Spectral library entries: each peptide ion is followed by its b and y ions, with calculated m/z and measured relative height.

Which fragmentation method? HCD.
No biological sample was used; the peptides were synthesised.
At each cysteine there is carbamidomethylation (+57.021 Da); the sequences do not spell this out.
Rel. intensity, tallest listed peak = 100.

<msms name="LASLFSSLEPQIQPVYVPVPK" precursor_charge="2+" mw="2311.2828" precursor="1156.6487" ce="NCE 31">
<mz>147.113 185.128 244.166 272.160 343.234 385.245 440.287 532.313 539.355 619.345 682.900 702.419 706.377 819.461 898.540 948.504 1026.598 1139.682 1173.615 1267.741 1286.699 1364.794 1414.758 1493.836 1606.920 1693.952 1780.984 1928.053</mz>
<relInt>5 11 100 32 3 10 90 9 27 6 5 17 6 4 53 9 12 7 1 2 2 98 2 19 6 5 7 2</relInt>
<label>"y1" "b2" "y2" "b3" "y3" "b4" "y4" "b5" "y5" "b6" "y12++" "y6" "b7" "b8" "y8" "b9" "y9" "y10" "b11" "y11" "b12" "y12" "b13" "y13" "y14" "y15" "y16" "y17"</label>
</msms>

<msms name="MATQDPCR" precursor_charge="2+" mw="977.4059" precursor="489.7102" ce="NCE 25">
<mz>175.119 203.085 304.133 388.671 424.190 432.202 547.229 675.288 776.336 847.373</mz>
<relInt>7 34 24 53 7 95 67 43 100 43</relInt>
<label>"y1" "b2" "b3" "y6++" "y7++" "y3" "y4" "y5" "y6" "y7"</label>
</msms>

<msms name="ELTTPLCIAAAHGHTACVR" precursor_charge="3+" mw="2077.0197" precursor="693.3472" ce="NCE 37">
<mz>175.119 243.134 274.187 344.182 372.185 434.218 469.225 505.255 540.262 575.780 606.303 632.322 712.338 743.362 768.880 800.383 817.406 937.442 1008.479 1079.516 1150.553 1263.637 1423.668</mz>
<relInt>100 59 10 10 9 7 26 12 13 28 25 26 54 28 24 87 51 78 47 35 69 19 15</relInt>
<label>"y1" "b2" "y2" "b3" "y6++" "y3" "y8++" "y4" "y10++" "y11++" "y5" "y12++" "y13++" "y6" "y14++" "y7" "y15++" "y8" "y9" "y10" "y11" "y12" "y13"</label>
</msms>

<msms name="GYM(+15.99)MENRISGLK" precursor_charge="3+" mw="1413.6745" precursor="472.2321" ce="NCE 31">
<mz>147.113 221.092 260.197 317.218 368.127 394.243 404.250 458.764 517.334 524.284 597.802 673.436 787.478 916.521 1047.562</mz>
<relInt>38 26 6 7 9 19 10 22 4 92 100 2 6 12 2</relInt>
<label>"y1" "b2" "y2" "y3" "b3" "y7++" "y4" "y8++" "y5" "y9++" "y10++" "y6" "y7" "y8" "y9"</label>
</msms>

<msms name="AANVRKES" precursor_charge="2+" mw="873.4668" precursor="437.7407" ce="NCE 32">
<mz>106.050 143.081 257.124 363.187 366.704 385.219 402.222 512.294 519.289 618.357 640.389 732.400 803.437</mz>
<relInt>5 45 14 11 27 26 52 7 32 29 18 100 23</relInt>
<label>"y1" "b2" "b3" "y3" "y6++" "b7++" "y7++" "b5" "y4" "y5" "b6" "y6" "y7"</label>
</msms>

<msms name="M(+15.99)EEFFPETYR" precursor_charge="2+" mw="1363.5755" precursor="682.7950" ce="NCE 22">
<mz>175.119 277.085 338.182 406.128 439.230 553.196 568.273 665.325 700.265 812.394 959.462 1027.408 1088.505 1217.547</mz>
<relInt>3 36 4 34 5 26 3 100 31 50 48 2 38 5</relInt>
<label>"y1" "b2" "y2" "b3" "y3" "b4" "y4" "y5" "b5" "y6" "y7" "b8" "y8" "y9"</label>
</msms>